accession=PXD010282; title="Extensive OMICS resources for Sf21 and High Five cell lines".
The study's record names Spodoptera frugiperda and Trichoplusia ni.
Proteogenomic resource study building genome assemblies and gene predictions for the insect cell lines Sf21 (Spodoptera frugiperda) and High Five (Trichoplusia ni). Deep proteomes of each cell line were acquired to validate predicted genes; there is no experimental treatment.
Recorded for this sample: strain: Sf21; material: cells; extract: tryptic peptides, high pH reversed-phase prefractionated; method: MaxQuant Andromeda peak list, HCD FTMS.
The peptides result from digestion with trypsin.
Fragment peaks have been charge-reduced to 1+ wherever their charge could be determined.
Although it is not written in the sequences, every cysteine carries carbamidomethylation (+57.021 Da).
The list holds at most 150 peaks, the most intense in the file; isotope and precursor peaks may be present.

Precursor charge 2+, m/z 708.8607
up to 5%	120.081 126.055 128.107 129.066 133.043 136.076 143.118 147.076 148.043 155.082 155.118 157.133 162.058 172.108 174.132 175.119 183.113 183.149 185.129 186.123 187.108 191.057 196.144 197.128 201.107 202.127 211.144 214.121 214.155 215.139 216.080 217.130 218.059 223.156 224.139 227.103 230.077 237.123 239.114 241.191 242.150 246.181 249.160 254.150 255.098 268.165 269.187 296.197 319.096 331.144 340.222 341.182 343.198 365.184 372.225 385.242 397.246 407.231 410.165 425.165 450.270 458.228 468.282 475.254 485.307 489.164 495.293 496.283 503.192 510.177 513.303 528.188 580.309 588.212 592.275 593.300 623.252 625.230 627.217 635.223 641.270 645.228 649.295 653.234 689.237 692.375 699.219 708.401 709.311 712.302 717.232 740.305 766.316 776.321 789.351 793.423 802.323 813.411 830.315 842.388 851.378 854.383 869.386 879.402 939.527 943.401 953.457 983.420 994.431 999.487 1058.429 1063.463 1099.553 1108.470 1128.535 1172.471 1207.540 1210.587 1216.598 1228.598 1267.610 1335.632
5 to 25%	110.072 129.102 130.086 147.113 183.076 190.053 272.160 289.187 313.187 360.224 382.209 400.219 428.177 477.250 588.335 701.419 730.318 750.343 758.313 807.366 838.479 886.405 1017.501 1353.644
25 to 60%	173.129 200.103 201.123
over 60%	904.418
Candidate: SIAQLPGTGDCGIK
Estimated confidence: firm, 99%
Lower-ranked matches: none close
Monoisotopic mass: 1415.7079 Da | Precursor error: -0.7 ppm | Matched intensity: 60% | Bonds covered: 10 of 13 | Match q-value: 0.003 | Observed mass: 1415.707 Da | Residues whose order the peaks leave open: S1-I2, C11-I13
Fragment annotation:
- 904.418: y9
- 173.129: a2
- 201.123: b2
- 200.103: internal-AQ
- 477.250: y4
- 147.113: y1
- 130.086: y1-NH3
- 272.160: b3
- 129.102: y1-H2O
- 400.219: b4
- 1017.501: y10
- 807.366: y8
- 886.405: y9-H2O
- 428.177: internal-PGTGD
- 313.187: internal-IAQ
- 750.343: y7
- 382.209: b4-H2O
- 649.295: y6
- 214.155: internal-QL-CO
- 268.165: internal-LPG
- 513.303: b5
- 242.150: internal-QL
- 202.127: b2 13C
- 254.150: b3-H2O
- 1216.598: y12
- 133.043: immonium C(cam)
- 201.107: internal-AQ 13C
- 174.132: a2 13C
- 1128.535: y11-NH3
- 331.144: internal-CGI
- 155.082: internal-PG
- 372.225: a4
- 485.307: a5
- 999.487: y10-H2O
- 592.275: y5
- 185.129: internal-IA
- 588.212: internal-PGTGDC
- 495.293: b5-H2O
- 218.059: internal-CG
- 183.149: internal-LP-CO
- 172.108: internal-AQ-CO
- 211.144: internal-LP
- 157.133: internal-IA-CO
- 183.113: b2-H2O
- 789.351: y8-H2O